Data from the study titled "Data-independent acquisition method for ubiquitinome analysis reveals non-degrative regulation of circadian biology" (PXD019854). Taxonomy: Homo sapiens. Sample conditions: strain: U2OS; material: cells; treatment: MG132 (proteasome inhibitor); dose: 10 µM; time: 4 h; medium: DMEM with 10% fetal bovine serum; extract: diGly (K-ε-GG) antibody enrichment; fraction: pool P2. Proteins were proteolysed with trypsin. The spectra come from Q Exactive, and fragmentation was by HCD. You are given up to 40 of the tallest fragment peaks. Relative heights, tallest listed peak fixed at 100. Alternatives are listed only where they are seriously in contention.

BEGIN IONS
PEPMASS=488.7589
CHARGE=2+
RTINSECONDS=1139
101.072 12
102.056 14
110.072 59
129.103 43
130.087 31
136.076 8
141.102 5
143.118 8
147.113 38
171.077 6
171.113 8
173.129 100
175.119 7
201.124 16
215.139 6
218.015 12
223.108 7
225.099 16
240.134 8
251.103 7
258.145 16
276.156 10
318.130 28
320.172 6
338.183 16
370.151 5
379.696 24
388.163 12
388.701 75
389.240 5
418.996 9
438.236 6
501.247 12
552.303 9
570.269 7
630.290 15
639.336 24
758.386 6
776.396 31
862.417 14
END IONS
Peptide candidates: {"TVHSYLEK": 0.99}
Elemental formula: C44H69N11O14
Calculated mass: 975.5025 Da
Share of listed intensity explained: 81%
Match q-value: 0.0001
Organism: Homo sapiens
Measured neutral mass: 975.503 Da
Order not fixed by the main ion series: none
Peaks accounted for: y1 (147.113), y2 (276.156), y3 (389.240), y4 (552.303), y5 (639.336), y5(2+) (320.172), y6 (776.396), y6(2+) (388.701), y7(2+) (438.236), b2 (201.124), b3 (338.183), y1-18 (129.103), y1-17 (130.087), y2-18 (258.145), y6-18 (758.386), y6-18(2+) (379.696), b5-18 (570.269), a2 (173.129), int(SY-28) (223.108), int(HS) (225.099), int(SY) (251.103), int(HSY-18) (370.151), int(HSY) (388.163), int(HSYL) (501.247), imm(E) (102.056), imm(H) (110.072), imm(Y) (136.076)